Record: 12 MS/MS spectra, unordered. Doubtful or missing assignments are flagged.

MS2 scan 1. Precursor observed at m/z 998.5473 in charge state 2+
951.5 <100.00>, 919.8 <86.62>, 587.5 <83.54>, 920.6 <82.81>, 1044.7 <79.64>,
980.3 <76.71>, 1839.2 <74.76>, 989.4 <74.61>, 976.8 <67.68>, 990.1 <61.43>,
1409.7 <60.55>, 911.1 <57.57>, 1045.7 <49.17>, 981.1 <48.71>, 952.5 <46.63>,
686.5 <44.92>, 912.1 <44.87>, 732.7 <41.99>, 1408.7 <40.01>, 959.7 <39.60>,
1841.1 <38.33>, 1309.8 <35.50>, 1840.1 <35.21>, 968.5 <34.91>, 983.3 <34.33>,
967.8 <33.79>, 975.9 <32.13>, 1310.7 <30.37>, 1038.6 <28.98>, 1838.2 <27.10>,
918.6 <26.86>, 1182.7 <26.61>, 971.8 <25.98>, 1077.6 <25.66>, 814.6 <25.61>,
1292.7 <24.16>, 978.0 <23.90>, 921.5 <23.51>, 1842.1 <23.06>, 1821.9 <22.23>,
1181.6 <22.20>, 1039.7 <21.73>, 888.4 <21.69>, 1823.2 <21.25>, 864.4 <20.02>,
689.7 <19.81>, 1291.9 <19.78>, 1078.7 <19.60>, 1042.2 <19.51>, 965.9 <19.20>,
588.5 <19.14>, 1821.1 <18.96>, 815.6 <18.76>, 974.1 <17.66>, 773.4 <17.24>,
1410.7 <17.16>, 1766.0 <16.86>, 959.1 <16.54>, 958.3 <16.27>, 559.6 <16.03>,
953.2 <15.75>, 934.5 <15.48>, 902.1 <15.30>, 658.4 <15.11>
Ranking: {"(tmt)-K(tmt)VQTESSTGSVGSNR via the M+1 peak": 0.99}
Stretches of unproven order: T4-E5, S7-S10, V11-N14
What each peak is: 951.5: y(10); 587.5: b(1); 1044.7: b(5); 989.4: precursor-H2O++; 911.1: b(14)++; 1045.7: b(5) iso1; 952.5: y(10) iso1; 686.5: b(2); 732.7: b(10)++; 1408.7: y(14); 1309.8: y(13); 1310.7: y(13) iso1; 814.6: b(3); 1292.7: y(13)-NH3; 1181.6: y(12); 864.4: y(9); 588.5: b(1) iso1; 1821.1: b(14); 559.6: a(1); 934.5: y(10)-NH3; 658.4: a(2) or y(7)-H2O

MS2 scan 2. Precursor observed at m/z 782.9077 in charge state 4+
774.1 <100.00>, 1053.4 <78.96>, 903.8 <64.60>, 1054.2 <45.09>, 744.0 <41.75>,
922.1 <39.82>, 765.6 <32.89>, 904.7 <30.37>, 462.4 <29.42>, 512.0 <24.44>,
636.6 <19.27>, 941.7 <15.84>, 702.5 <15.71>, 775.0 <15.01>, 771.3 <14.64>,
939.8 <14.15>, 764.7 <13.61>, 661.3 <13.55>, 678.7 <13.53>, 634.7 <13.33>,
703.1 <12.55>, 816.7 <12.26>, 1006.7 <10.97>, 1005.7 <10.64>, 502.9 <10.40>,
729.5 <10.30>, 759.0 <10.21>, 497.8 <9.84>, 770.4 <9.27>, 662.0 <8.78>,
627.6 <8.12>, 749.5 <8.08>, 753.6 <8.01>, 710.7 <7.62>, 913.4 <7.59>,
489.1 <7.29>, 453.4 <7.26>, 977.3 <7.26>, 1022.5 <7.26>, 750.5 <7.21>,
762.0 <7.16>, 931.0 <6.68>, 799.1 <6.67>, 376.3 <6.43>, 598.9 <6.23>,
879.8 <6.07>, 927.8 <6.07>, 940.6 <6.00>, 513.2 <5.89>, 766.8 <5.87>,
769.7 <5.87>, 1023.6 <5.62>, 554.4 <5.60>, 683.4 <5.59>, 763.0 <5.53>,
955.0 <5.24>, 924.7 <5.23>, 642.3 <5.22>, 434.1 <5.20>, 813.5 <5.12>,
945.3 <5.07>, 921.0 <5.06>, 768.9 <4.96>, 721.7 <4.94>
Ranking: {"(tmt)-TWPDHGVPSDPGGVLDFLEEVHHK(tmt) via the M+2 peak": 0.80}
What each peak is: 1053.4: y(17)++; 903.8: y(14)++; 462.4: b(6)++; 512.0: b(7)++; 702.5: y(17)+++; 661.3: b(10)++; 816.7: b(14)++; 749.5: y(4); 1022.5: b(7); 376.3: y(1); 766.8: b(13)++; 1023.6: b(7) iso1

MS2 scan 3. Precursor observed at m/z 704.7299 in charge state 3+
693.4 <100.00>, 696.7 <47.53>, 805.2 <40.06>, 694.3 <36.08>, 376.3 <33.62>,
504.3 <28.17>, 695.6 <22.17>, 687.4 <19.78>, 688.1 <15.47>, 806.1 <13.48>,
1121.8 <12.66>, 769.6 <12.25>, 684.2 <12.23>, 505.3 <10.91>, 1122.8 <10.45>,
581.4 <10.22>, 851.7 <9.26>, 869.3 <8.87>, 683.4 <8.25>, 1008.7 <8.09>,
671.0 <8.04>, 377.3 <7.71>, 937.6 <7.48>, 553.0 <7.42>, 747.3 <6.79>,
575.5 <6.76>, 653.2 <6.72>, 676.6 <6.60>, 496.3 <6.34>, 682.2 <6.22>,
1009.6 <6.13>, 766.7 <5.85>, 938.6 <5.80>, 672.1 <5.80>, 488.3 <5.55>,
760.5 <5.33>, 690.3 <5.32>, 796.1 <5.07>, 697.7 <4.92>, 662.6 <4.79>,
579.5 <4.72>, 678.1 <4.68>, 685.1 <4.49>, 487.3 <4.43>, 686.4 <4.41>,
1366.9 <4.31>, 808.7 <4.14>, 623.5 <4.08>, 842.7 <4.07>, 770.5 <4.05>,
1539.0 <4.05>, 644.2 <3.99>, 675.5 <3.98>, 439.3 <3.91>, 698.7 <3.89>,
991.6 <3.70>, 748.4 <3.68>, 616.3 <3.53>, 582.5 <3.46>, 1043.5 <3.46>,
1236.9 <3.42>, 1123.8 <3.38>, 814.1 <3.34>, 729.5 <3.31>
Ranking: {"ILAIGLINEALDEGDAQK(tmt)": 0.99}
Stretches of unproven order: I1-I4, G5-L6, I7-N8, D12-E13
What each peak is: 805.2: b(16)++; 376.3: y(1); 504.3: y(2); 1121.8: b(11); 769.6: b(15)++; 505.3: y(2) iso1; 1122.8: b(11) iso1; 581.4: b(6); 851.7: y(14)++; 869.3: b(17)++; 683.4: b(13)++; 1008.7: b(10); 377.3: y(1) iso1; 937.6: b(9); 747.3: y(5); 575.5: y(3); 1009.6: b(10) iso1; 760.5: b(15)-H2O++; 690.3: y(4); 796.1: b(16)-H2O++; 487.3: y(2)-NH3; 808.7: b(8); 748.4: y(5) iso1; 582.5: b(6) iso1; 729.5: y(5)-H2O

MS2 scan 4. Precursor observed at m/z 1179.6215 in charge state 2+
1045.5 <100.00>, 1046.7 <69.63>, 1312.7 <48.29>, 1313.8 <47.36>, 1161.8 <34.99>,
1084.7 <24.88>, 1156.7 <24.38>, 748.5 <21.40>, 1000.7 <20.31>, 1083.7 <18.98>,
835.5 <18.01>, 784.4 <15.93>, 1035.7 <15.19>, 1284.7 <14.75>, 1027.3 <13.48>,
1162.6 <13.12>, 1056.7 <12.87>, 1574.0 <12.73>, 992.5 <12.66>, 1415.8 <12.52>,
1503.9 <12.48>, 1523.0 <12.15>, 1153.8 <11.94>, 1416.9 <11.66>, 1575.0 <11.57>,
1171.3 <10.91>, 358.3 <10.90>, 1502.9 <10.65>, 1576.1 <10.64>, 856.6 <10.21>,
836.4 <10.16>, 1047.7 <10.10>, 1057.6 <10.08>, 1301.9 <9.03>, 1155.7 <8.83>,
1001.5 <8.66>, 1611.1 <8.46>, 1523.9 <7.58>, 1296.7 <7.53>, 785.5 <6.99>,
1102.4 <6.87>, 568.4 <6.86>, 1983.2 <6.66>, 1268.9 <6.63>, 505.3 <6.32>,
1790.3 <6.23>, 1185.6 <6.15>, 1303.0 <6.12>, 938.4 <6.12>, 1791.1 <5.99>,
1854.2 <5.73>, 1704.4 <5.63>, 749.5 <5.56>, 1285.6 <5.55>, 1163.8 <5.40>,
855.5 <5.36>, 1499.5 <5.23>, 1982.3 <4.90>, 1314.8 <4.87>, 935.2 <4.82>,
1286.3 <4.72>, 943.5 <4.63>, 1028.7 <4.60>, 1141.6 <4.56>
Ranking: {"(tmt)-QPLSEASNQQPLSGGEEK(tmt) via the M+1 peak": 0.45, "(tmt)-QPLSEASN(deam)QQPLSGGEEK(tmt)": 0.40, "(tmt)-QPLSEASNQ(deam)QPLSGGEEK(tmt)": 0.10}
The extra dalton could be deamidation or an isotope peak.
What each peak is under the best match: 1045.5: y(8); 1046.7: y(8) iso1; 1312.7: b(10); 1313.8: b(10) iso1; 1156.7: y(9)-NH3 or a(9); 748.5: y(5); 1000.7: y(17)++; 835.5: y(6); 784.4: b(5); 1284.7: y(10)-NH3 or a(10); 1056.7: b(8); 1574.0: y(13); 1415.8: y(11); 1503.9: y(12) iso1; 1523.0: b(12); 1416.9: y(11) iso1; 1575.0: y(13) iso1; 358.3: b(1); 1502.9: y(12); 836.4: y(6) iso1; 1057.6: b(8) iso1; 1301.9: y(10); 1155.7: y(9)-H2O; 1523.9: b(12) iso1; 785.5: b(5) iso1; 568.4: b(3); 1983.2: y(17)-NH3; 505.3: y(2); 1303.0: y(10) iso1; 749.5: y(5) iso1; 855.5: b(6)

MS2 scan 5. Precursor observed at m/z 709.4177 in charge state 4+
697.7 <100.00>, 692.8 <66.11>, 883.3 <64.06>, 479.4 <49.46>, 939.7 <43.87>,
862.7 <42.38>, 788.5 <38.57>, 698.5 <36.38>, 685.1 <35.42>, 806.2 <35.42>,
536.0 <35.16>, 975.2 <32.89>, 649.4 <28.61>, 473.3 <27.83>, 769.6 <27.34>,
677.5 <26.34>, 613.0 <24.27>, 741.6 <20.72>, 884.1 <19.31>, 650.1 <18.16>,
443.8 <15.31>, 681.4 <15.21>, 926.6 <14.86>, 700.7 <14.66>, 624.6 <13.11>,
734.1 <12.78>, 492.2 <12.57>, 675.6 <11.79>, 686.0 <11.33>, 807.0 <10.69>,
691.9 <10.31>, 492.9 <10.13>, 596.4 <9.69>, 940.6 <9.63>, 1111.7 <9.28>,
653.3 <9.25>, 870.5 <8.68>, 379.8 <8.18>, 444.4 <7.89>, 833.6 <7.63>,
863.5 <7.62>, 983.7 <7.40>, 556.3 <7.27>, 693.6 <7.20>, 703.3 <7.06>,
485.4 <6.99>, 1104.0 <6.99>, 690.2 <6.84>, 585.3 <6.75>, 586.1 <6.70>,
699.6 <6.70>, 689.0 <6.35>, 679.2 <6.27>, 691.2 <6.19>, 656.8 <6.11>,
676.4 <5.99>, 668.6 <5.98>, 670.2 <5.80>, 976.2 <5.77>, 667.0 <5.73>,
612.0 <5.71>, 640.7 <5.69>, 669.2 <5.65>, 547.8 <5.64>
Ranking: {"(tmt)-LQLN(deam)GNLQLELAQVLAQERPK(tmt)": 0.70, "(tmt)-LQLNGN(deam)LQLELAQVLAQERPK(tmt)": 0.25}
Same sequence; the site is what is uncertain.
What each peak is under the best match: 883.3: b(14)++; 479.4: y(6)++; 939.7: b(15)++; 862.7: y(13)++; 685.1: y(10)++; 806.2: y(12)++; 536.0: y(7)++; 975.2: b(16)++; 649.4: y(9)++; 473.3: y(2); 769.6: b(12)++; 677.5: b(10)++; 741.6: y(11)++; 443.8: y(5)++; 681.4: b(4)-H2O; 926.6: y(14)++; 734.1: b(11)++; 1111.7: b(8); 870.5: b(6); 379.8: y(4)++; 833.6: b(13)++

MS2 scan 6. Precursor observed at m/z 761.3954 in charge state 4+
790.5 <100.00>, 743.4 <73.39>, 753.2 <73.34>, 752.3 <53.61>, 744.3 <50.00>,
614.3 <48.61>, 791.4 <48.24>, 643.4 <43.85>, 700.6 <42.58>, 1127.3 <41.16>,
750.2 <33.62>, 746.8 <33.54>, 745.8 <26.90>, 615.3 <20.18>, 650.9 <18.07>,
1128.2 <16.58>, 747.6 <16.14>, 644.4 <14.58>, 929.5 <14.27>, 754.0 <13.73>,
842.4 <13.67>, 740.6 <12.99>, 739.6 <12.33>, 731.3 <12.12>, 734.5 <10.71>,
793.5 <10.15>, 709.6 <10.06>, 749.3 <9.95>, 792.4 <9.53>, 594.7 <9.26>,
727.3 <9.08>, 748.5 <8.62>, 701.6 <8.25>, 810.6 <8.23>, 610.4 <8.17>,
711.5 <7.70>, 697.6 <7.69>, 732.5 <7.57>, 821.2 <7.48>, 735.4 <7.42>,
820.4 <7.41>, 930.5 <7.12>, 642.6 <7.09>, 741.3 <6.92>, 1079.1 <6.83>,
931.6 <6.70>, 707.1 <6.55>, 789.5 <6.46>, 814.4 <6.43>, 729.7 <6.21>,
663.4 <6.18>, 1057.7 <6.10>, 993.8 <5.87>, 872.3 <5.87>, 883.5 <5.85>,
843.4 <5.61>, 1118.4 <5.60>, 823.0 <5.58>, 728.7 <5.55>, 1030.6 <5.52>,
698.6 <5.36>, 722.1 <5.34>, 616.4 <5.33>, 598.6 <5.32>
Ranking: {"(tmt)-DQAVFPQN(deam)GLVVSSVDVQSVEPVDQR": 0.75}
What each peak is: 790.5: b(5); 743.4: y(6); 614.3: y(5); 791.4: b(5) iso1; 643.4: b(4); 1127.3: y(21)++; 615.3: y(5) iso1; 644.4: b(4) iso1; 929.5: y(8); 842.4: y(7); 793.5: b(13)++; 930.5: y(8) iso1; 843.4: y(7) iso1

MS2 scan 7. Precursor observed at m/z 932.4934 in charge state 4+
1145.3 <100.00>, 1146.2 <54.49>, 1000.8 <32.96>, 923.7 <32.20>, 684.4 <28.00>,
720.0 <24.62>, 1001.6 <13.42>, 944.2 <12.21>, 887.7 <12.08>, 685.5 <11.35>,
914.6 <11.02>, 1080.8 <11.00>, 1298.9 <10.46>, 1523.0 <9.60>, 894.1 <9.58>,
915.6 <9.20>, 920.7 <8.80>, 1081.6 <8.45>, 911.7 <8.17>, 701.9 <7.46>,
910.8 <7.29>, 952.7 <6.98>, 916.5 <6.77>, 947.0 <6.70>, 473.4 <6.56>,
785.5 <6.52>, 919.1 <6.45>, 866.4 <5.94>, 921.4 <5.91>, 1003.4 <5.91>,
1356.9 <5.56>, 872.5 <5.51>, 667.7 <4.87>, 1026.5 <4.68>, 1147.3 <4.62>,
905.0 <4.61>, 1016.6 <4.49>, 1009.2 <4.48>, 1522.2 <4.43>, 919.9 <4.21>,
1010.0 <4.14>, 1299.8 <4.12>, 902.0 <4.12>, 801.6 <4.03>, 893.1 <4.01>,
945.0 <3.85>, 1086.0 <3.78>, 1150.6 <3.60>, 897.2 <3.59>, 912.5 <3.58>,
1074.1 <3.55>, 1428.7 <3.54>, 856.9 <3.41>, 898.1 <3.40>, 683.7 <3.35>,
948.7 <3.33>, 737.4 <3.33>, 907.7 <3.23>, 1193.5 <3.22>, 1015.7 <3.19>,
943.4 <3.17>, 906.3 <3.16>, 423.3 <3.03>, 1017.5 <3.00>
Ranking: {"(tmt)-FEK(tmt)PENEIEAQLIC(cam)EPPIN(deam)GSSTPNPK(tmt)": 0.90}
Stretches of unproven order: F1-Q11, P16-I18, G20-S21, P24-N25, P26-K27
What each peak is: 1145.3: b(15)++; 1000.8: b(13)++; 684.4: y(4); 720.0: y(12)++; 944.2: b(12)++; 887.7: b(11)++; 685.5: y(4) iso1; 1080.8: b(14)++; 1298.9: b(18)++; 920.7: y(15)++; 473.4: y(2); 785.5: y(5); 872.5: y(6); 1016.6: y(8); 1522.2: b(23)++; 1017.5: y(8) iso1

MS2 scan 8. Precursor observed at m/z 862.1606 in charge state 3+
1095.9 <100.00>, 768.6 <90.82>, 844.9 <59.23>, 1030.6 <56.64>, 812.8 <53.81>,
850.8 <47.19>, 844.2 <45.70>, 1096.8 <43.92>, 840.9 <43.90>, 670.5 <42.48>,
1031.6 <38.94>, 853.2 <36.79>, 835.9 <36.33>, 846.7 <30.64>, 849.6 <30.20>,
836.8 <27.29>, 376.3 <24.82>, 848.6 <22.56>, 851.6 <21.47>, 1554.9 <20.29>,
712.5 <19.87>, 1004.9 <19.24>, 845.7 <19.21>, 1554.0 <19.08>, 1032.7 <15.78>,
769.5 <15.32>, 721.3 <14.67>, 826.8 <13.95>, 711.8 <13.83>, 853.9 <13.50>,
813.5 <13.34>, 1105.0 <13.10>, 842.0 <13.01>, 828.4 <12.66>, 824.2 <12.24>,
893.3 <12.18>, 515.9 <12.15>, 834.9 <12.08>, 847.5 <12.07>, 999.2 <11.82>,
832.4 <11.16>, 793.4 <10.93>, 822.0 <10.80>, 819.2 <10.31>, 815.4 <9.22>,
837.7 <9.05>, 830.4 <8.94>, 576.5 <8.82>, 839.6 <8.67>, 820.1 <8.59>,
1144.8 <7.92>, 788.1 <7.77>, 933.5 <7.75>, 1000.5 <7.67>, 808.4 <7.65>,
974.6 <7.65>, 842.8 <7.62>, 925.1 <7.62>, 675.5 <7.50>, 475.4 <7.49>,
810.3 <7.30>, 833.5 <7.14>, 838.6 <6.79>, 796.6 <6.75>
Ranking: {"(tmt)-IVGQADGELNITLPEEVTVK(tmt) via the M+1 peak": 0.90}
Stretches of unproven order: I1-E8, L9-I11
What each peak is: 1095.9: b(19)-H2O++; 768.6: b(13)-H2O++; 1030.6: y(7); 670.5: b(11)++; 1031.6: y(7) iso1; 376.3: y(1); 848.6: y(13)-H2O++; 1554.9: b(13) iso1; 1004.9: b(17)++; 1554.0: b(13); 721.3: b(12)++; 1105.0: b(19)++; 515.9: y(7)++; 793.4: y(12)++; 576.5: y(3); 933.5: y(6); 675.5: y(4); 475.4: y(2); 796.6: b(6)-NH3

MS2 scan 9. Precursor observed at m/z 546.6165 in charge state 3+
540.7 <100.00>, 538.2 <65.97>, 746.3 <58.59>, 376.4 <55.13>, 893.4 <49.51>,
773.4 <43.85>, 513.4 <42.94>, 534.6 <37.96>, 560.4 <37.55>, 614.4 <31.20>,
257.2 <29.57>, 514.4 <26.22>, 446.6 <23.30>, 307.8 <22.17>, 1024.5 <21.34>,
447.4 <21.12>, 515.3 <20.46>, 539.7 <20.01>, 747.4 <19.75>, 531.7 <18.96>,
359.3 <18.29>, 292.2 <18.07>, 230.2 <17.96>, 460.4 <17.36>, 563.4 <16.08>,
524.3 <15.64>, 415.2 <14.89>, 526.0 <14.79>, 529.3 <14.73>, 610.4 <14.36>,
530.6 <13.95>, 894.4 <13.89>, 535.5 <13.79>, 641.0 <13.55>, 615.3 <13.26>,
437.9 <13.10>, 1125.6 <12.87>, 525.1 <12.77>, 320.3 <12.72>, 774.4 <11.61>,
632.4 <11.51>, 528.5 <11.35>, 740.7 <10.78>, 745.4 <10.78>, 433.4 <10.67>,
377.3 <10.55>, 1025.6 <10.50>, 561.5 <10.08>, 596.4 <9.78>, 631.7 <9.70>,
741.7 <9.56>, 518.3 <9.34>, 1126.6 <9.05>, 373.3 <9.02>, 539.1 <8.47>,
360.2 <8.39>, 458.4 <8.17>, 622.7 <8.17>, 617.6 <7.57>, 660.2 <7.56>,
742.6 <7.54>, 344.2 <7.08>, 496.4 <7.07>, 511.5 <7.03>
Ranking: {"(tmt)-SQN(deam)GEFMTHK(tmt)": 0.99}
Stretches of unproven order: S1-N3
What each peak is: 540.7: precursor-H2O+++; 746.3: b(5); 376.4: y(1); 893.4: b(6); 513.4: y(2); 560.4: b(3); 614.4: y(3); 257.2: y(2)++; 307.8: y(3)++; 1024.5: b(7); 539.7: y(7)++; 747.4: b(5) iso1; 359.3: y(1)-NH3; 563.4: b(8)++; 894.4: b(6) iso1; 615.3: y(3) iso1; 1125.6: b(8); 745.4: y(4); 377.3: y(1) iso1; 1025.6: b(7) iso1; 561.5: b(3) iso1; 596.4: y(3)-H2O; 1126.6: b(8) iso1; 496.4: y(2)-NH3; 511.5: y(6)++

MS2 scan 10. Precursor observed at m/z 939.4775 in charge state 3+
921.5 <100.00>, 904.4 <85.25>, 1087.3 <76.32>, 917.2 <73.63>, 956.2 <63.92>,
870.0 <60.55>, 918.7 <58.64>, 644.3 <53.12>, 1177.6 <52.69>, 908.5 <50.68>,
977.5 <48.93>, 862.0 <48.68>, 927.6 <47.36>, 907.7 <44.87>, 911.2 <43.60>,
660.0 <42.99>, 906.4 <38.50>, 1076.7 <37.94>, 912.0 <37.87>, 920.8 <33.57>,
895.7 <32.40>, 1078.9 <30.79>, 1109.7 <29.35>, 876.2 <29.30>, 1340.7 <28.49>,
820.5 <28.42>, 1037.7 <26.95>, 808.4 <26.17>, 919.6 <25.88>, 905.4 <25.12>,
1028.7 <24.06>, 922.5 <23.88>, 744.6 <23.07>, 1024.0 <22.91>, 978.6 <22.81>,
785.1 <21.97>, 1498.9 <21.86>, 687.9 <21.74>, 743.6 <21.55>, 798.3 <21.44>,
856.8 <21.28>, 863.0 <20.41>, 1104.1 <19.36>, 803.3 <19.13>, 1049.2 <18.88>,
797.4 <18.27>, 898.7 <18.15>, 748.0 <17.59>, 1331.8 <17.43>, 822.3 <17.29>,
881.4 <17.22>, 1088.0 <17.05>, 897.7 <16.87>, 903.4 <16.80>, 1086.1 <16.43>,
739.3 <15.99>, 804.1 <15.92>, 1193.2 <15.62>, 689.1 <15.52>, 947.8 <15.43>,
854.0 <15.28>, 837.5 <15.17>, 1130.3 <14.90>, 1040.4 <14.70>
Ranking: {"K(tmt)THIQDNHDGTYTVAYVPDVTGR": 0.80, "(tmt)-KTHIQDNHDGTYTVAYVPDVTGR": 0.20}
Same sequence; the site is what is uncertain.
What each peak is under the best match: 1087.3: b(17)++; 956.2: b(15)++; 644.3: y(6); 1177.6: y(11); 977.5: y(9); 660.0: b(9)++; 906.4: y(8); 1076.7: y(10); 920.8: b(14)++; 876.2: y(16)++; 1340.7: y(12); 820.5: b(12)++ or b(5)-NH3; 1037.7: b(16)++; 1028.7: b(16)-H2O++; 978.6: y(9) iso1; 1193.2: b(19)++; 837.5: b(5)

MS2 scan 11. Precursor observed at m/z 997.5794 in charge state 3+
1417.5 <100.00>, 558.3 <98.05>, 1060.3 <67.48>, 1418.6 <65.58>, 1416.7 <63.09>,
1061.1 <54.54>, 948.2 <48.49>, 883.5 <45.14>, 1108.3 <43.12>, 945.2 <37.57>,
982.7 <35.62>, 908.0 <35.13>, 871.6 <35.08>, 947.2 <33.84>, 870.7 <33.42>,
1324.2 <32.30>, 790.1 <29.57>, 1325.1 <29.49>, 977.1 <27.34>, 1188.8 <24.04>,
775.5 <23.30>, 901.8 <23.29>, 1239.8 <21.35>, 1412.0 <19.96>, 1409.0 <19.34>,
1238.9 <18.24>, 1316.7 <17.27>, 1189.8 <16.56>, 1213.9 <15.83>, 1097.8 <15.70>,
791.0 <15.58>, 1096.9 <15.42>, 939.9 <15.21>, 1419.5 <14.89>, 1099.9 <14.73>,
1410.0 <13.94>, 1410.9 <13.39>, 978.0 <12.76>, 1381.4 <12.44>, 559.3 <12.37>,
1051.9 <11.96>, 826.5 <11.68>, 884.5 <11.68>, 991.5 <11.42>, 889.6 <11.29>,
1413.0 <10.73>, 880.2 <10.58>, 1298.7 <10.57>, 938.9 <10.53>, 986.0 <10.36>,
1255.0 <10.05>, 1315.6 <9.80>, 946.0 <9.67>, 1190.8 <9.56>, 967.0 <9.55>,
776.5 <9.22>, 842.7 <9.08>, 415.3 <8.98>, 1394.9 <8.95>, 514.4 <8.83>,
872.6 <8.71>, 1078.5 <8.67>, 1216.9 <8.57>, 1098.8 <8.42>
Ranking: {"(tmt)-LGIK(tmt)PESVQPHRPTTNPNTSK(tmt) via the M+2 peak": 0.60, "(tmt)-LGIK(tmt)PESVQ(deam)PHRPTTNPNTSK(tmt) via the M+1 peak": 0.10, "(tmt)-LGIK(tmt)PESVQPHRPTTN(deam)PNTSK(tmt) via the M+1 peak": 0.05}
The extra dalton could be deamidation or an isotope peak.
What each peak is under the best match: 1060.3: y(17)++; 947.2: y(15)++; 870.7: b(4); 1324.2: y(20)++; 790.1: y(12)++; 1188.8: y(9); 775.5: y(5); 1238.9: y(18)++; 1189.8: y(9) iso1; 1096.9: b(6); 826.5: y(18)+++; 889.6: y(6); 1255.0: b(19)-H2O++ or a(8); 776.5: y(5) iso1

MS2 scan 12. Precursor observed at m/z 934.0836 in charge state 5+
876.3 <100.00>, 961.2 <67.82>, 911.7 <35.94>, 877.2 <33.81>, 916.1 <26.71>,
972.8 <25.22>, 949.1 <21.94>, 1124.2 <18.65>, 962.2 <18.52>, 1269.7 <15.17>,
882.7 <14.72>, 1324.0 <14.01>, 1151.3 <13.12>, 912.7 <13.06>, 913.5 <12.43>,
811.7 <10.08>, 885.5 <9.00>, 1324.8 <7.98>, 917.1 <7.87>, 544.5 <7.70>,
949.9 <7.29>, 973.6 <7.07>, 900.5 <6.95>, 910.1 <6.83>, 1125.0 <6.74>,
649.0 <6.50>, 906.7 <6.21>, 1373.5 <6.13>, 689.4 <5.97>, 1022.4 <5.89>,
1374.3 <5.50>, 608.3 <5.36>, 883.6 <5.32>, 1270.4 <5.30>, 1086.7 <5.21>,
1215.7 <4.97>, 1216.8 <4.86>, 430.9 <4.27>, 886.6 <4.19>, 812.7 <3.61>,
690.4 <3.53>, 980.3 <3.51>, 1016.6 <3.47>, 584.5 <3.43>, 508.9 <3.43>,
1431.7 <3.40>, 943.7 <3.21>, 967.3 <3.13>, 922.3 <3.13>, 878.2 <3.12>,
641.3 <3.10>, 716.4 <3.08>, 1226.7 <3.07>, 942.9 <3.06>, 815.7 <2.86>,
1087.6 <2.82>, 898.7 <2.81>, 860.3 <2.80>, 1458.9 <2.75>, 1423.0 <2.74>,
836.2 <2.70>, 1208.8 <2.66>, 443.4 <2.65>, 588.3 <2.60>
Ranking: {"(tmt)-ETQTPVMAQPK(tmt)EDEEEDDDVVAPK(tmt)PPIEPEEEK(tmt) via the M+1 peak": 0.95}
Stretches of unproven order: E1-Q3, P5-V6, A8-Q9, P10-E16, P23-K24, P25-E28, P29-K33
What each peak is: 876.3: y(11)++; 961.2: y(13)++; 911.7: y(12)++; 1124.2: b(24)+++; 1269.7: b(28)+++; 1324.0: b(19)++; 1151.3: b(16)++; 885.5: b(6); 689.4: b(4); 1215.7: b(9); 886.6: b(6) iso1; 690.4: b(4) iso1; 1016.6: b(7); 860.3: y(5); 1208.8: b(17)++; 588.3: b(3)

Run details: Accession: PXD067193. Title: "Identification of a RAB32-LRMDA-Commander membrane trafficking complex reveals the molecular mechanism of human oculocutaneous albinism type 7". In terms of species, the sample is from Homo sapiens. Experimental condition: material: GFP-trap pulldown from cultured cells; treatment: GFP-trap pull-down; method: TMT 10plex, high-pH fractionated, SPS-MS3, Proteome Discoverer result file. The enzyme used for digestion was trypsin. The fragmentation method was CID. MS2 resolution: low (0.5 m/z tolerance).